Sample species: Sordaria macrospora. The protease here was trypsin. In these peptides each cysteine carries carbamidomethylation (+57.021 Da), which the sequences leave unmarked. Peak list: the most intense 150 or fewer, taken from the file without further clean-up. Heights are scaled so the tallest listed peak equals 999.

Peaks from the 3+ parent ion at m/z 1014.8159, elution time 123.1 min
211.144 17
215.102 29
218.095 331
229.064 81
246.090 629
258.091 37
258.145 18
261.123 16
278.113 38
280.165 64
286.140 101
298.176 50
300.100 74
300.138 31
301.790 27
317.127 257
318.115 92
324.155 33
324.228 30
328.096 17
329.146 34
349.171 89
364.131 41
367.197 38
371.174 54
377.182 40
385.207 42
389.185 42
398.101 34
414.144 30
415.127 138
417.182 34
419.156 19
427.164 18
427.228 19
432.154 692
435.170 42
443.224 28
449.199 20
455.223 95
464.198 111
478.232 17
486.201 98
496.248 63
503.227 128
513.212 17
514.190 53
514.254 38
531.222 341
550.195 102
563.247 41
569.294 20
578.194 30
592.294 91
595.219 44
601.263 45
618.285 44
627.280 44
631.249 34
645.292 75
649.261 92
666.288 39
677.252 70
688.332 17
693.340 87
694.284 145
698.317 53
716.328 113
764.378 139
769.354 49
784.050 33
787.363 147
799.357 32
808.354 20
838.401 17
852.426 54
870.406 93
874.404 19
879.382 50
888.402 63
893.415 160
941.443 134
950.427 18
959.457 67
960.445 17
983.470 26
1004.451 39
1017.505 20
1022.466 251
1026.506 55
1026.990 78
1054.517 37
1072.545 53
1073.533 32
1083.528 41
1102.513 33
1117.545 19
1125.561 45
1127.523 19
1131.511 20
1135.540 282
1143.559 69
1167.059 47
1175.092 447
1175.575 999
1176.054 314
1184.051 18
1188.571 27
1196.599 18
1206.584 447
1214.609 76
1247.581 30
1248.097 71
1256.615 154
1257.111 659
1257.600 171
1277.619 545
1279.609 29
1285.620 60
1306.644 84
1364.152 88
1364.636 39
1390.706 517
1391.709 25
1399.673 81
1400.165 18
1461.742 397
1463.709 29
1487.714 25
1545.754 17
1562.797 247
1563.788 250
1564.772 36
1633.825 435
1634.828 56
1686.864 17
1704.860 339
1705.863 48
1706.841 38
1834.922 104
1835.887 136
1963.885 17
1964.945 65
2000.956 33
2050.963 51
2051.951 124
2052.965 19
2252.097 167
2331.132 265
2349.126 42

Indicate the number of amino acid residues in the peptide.
29 amino acid residues.

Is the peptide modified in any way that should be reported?
No, none.

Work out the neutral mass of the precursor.
Result 3041.426 Da; calc: (m/z − 1.00728) × 3.

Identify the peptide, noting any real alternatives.
NMADVYPSLSEMAATALAALEEATKDSDK (99%)

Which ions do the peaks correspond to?
215.102 int DV | 218.095 a2 | 229.064 b2-NH3 | 246.090 b2 | 261.123 int YP | 280.165 int PSL-H2O | 286.140 int ADV | 298.176 int PSL | 300.100 b3-NH3 | 317.127 b3 | 349.171 y3 | 385.207 int PSLS | 414.144 b4-H2O | 415.127 b4-NH3 | 417.182 int MADV | 419.156 int SEMA | 432.154 b4 | 449.199 int ADVY | 464.198 y4 | 503.227 y9-NH3++ | 513.212 b5-H2O | 514.190 b5-NH3 | 531.222 b5 | 592.294 y5 | 645.292 int PSLSEM | 666.288 a6 | 677.252 b6-NH3 | 693.340 y6 | 694.284 b6 | 764.378 y7 | 893.415 y8 | 1004.451 y9-H2O | 1022.466 y9 | 1117.545 y10-H2O | 1135.540 y10 | 1188.571 y11-H2O | 1206.584 y11 | 1248.097 y24-NH3++ | 1256.615 y24++ | 1277.619 y12 | 1390.706 y13 | 1391.709 y13 isotope | 1461.742 y14 | 1545.754 y15-NH3 | 1562.797 y15 | 1563.788 y15 isotope | 1633.825 y16 | 1634.828 y16 isotope | 1686.864 y17-H2O | 1704.860 y17 | 1705.863 y17 isotope | 1835.887 y18 | 1964.945 y19 | 2252.097 y22 | 2331.132 y23-H2O | 2349.126 y23

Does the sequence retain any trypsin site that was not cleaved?
1 skipped, after K25.

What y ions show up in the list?
y3, y4, y5, y6, y7, y8, y9, y10, y11, y12, y13, y14, y15, y16, y17, y18, y19, y22, y23 and y24.